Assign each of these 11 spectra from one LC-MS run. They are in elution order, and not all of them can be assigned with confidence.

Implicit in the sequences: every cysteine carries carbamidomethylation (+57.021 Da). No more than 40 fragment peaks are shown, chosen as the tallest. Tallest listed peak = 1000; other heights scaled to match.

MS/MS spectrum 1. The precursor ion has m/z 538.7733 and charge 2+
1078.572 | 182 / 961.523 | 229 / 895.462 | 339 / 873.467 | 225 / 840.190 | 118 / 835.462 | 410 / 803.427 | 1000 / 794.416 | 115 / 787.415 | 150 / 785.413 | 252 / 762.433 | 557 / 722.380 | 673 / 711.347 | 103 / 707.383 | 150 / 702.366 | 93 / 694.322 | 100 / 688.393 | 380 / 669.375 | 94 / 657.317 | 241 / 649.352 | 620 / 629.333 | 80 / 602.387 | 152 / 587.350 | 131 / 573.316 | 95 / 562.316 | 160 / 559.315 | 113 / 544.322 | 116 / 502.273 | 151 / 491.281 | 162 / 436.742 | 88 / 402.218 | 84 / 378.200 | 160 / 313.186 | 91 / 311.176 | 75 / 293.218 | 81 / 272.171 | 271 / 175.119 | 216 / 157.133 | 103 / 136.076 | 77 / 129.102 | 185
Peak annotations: [(175.119, "y1"), (587.350, "y5"), (702.366, "y6"), (785.413, "y7-CH4SO")]
Top hit: LNM[Oxidation]DGLLER, 0.60; alternatively something else, 0.40
Further peaks fit a co-eluting peptide: LAQLSAISGSK, charge 2, m/z 537.81; its peaks: b3 313.186, y4 378.200, y5 491.281, y6 562.316, y7 649.352, y8 762.433

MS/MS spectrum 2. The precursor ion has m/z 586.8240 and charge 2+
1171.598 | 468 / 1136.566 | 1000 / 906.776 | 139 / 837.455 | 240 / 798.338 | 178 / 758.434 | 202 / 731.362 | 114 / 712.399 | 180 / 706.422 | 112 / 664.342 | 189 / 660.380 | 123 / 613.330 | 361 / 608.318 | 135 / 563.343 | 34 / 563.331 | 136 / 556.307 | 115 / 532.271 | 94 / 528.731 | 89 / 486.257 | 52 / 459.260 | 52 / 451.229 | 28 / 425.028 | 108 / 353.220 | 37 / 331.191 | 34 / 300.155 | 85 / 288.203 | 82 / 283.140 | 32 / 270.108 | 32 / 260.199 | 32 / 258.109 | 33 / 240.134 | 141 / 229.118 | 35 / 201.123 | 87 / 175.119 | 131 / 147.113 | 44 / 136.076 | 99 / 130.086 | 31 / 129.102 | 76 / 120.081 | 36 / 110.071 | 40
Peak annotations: no ion series assigned
Top hit: unidentified

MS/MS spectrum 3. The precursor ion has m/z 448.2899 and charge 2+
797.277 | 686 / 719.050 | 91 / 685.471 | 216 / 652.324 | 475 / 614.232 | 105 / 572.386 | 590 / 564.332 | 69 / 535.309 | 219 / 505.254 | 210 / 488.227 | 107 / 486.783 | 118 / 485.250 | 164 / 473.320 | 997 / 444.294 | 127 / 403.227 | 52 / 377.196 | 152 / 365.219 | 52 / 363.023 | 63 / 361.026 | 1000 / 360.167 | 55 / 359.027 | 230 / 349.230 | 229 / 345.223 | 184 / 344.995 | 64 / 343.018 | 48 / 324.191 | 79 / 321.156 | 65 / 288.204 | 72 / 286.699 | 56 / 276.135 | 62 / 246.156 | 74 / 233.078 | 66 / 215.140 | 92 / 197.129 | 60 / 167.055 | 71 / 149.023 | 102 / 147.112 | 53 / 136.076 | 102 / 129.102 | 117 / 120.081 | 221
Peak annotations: [(147.112, "y1"), (473.320, "y4"), (572.386, "y5"), (286.699, "y5(2+)"), (685.471, "y6"), (324.191, "b3"), (129.102, "y1-H2O")]
Top hit: [Gln->pyro-Glu]-QVLVGLRK, 0.70; alternatively something else, 0.30

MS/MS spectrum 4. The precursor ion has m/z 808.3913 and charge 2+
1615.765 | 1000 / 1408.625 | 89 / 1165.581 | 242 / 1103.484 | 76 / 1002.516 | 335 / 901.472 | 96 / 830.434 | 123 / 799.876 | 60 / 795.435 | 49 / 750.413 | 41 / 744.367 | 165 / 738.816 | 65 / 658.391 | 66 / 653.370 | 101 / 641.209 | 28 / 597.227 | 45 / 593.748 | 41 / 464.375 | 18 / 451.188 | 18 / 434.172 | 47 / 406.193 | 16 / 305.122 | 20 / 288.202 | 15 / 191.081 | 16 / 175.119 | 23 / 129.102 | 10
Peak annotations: no ion series assigned
Top hit: none found

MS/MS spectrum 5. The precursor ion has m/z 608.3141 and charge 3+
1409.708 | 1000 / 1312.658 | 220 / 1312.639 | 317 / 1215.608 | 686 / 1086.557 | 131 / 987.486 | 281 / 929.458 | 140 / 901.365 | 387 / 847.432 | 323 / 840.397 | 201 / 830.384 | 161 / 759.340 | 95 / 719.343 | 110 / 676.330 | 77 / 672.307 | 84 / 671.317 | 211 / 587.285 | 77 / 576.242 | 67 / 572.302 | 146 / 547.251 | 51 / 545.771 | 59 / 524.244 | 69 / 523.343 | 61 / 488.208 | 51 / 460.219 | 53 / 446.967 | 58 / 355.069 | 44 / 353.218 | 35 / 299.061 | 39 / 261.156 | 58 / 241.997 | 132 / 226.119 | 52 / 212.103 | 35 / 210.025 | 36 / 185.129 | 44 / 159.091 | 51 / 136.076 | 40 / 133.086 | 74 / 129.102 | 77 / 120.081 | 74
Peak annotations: [(987.486, "y8"), (1086.557, "y9"), (1215.608, "y10"), (1312.658, "y11"), (1409.708, "y12"), (185.129, "b2"), (120.081, "imm(F)")]
Top hit: LAASAPPEVFSFESSKR, 0.60; alternatively something else, 0.40

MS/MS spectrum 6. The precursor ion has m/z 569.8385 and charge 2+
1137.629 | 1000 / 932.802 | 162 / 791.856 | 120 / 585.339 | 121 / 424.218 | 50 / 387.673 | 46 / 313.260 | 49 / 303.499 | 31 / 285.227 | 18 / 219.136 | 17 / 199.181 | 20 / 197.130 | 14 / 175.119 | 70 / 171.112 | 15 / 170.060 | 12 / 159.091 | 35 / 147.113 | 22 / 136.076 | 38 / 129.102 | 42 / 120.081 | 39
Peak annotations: no ion series assigned
Top hit: unassigned

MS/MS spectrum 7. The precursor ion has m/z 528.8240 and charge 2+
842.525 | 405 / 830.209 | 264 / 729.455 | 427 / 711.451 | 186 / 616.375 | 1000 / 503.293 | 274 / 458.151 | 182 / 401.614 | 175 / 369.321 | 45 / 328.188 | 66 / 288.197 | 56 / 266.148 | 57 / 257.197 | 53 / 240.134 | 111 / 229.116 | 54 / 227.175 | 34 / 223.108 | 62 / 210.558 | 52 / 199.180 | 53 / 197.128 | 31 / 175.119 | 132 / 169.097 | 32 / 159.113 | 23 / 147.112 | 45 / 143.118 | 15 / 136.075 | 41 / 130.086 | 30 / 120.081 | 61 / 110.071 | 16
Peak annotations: [(175.119, "y1"), (503.293, "y4"), (616.375, "y5"), (729.455, "y6"), (328.188, "b3"), (711.451, "y6-H2O"), (199.180, "int LL-CO"), (227.175, "int LL"), (229.116, "int DL")]
Top hit: VDLLLSQIR, 0.75; alternatively something else, 0.25

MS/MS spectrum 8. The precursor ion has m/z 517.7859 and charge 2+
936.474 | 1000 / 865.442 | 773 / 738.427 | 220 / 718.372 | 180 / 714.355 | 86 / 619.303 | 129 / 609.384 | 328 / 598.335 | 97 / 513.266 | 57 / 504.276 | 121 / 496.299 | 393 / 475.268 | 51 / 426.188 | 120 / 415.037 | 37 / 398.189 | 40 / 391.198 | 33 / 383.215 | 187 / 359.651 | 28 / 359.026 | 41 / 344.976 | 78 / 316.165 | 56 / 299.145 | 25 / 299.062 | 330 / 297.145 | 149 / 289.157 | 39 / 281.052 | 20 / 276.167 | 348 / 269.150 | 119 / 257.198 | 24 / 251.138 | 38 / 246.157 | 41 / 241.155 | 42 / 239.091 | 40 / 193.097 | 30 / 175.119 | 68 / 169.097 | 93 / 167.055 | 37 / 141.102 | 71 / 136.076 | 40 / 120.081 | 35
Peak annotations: no ion series assigned
Top hit: no peptide assigned

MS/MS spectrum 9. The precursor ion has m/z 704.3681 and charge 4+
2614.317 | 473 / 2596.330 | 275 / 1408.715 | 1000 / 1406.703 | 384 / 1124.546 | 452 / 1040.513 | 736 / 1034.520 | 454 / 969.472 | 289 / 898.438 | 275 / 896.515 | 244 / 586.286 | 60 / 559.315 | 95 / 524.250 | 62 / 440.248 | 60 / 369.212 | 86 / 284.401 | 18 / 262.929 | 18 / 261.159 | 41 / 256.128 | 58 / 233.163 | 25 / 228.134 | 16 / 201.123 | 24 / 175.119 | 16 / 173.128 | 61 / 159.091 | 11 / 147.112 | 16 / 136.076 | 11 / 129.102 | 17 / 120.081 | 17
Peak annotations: no ion series assigned
Top hit: unassigned

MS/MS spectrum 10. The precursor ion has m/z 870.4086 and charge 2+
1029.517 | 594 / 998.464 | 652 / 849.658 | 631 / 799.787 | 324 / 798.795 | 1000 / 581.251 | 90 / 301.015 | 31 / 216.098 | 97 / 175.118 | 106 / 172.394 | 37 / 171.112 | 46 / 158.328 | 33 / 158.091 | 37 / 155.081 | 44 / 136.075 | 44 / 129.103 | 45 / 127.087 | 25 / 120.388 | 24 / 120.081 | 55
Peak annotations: no ion series assigned
Top hit: not identified

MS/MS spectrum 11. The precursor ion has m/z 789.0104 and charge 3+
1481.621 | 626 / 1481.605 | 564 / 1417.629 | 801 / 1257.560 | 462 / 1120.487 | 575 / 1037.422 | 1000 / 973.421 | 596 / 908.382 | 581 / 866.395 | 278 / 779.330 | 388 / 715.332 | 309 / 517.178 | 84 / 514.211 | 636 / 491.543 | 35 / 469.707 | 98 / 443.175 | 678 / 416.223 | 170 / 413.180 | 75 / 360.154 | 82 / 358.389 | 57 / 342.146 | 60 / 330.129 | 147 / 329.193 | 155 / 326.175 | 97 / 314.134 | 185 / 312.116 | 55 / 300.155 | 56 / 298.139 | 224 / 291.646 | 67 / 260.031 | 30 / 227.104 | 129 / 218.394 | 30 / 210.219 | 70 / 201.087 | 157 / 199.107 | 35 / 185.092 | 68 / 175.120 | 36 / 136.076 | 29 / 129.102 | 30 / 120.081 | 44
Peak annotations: no ion series assigned
Top hit: none found

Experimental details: Sample: Chlamydomonas reinhardtii. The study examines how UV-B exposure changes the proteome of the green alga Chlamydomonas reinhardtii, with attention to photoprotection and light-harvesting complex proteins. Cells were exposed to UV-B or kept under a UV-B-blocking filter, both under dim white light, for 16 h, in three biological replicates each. Sample conditions: material: cells, membrane-enriched pellet; treatment: UV-B; time: 16 h; medium: High Salt Medium. Digest: trypsin. Instrument used: Q Exactive HF.